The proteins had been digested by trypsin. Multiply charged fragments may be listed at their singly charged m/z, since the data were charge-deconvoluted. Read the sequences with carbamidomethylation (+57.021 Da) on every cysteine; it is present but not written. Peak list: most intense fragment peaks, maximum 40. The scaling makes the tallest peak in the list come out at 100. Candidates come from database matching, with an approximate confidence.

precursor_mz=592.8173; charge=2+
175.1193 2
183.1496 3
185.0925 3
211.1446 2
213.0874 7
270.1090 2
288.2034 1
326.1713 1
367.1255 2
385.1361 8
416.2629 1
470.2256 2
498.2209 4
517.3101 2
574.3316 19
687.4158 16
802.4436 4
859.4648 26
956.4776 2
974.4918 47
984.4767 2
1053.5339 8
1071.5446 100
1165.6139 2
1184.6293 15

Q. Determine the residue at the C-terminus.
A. Arginine, i.e. R.

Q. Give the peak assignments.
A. 175.1193 = y1, 288.2034 = y2, 416.2629 = y3, 517.3101 = y4, 574.3316 = y5, 687.4158 = y6, 802.4436 = y7, 859.4648 = y8, 974.4918 = y9, 1071.5446 = y10, 211.1446 = b2, 326.1713 = b3, 498.2209 = b5, 956.4776 = y9-H2O, 1053.5339 = y10-H2O, 183.1496 = a2, 470.2256 = a5, 1184.6293 = p, 185.0925 = int PD-CO, 213.0874 = int PD, 270.1090 = int PDG, 385.1361 = int PDGD

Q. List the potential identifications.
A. IPDGDLGTQLR
Conf.: secure, 99%

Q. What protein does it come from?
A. Eukaryotic translation initiation factor 5A (eIF-5A, P62925, Spodoptera frugiperda), residues 117 to 127.

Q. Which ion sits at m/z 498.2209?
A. m/z 498.2209 corresponds to b5, i.e. the first 5 residues (IPDGD), charge 1+.

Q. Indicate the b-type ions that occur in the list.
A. b2, b3 and b5.

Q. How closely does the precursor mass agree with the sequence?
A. The theoretical m/z is 592.8171, which gives an error of +0.3 ppm.